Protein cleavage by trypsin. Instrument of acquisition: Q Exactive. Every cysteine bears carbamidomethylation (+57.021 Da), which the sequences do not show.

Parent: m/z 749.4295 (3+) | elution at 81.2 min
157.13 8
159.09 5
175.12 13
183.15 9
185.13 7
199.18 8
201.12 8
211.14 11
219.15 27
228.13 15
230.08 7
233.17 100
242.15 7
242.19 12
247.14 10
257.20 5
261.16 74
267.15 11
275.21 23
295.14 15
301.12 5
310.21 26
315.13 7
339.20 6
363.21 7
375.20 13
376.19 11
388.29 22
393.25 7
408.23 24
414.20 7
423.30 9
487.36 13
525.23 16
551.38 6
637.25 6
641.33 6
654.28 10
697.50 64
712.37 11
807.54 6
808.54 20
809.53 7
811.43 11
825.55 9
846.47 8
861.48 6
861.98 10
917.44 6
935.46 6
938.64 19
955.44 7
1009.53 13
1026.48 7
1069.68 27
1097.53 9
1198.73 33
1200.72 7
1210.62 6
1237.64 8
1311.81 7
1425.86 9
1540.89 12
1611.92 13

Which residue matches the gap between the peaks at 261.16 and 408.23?
A gap of 147.07 fits phenylalanine (F), residue mass 147.07.

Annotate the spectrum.
233.17 (a2), 261.16 (b2), 697.50 (y6), 1198.73 (y10), 219.15 (internal-FV-CO), 1069.68 (y9), 310.21 (internal-PLV), 408.23 (b3), 275.21 (y2), 388.29 (y3), 808.54 (y7-NH3), 938.64 (y8), 295.14 (internal-FF), 228.13 (internal-VQ), 1611.92 (y14), 487.36 (y4), 375.20 (internal-FVQ), 1540.89 (y13), 242.19 (internal-IK), 211.14 (internal-PL), 267.15 (internal-FF-CO), 861.98 (y15-NH3(2+)), 247.14 (internal-FV), 825.55 (y7), 423.30 (internal-PLVI), 183.15 (internal-PL-CO), 1425.86 (y12), 315.13 (internal-QAD), 230.08 (internal-DN), 414.20 (internal-VQAD), 242.15 (internal-LQ), 1311.81 (y11), 917.44 (b8-H2O), 861.48 (y15-H2O(2+)), 339.20 (internal-LQP), 935.46 (b8), 301.12 (internal-ADN), 257.20 (y2-H2O)

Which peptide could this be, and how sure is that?
  IFFVQADNLEMLQPLVIKK, 0.99

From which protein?
Peptidase C14 caspase domain-containing protein (DPMN_159007, A0A9D4EMG6), residues 176 to 194 (shared; other genes: 1).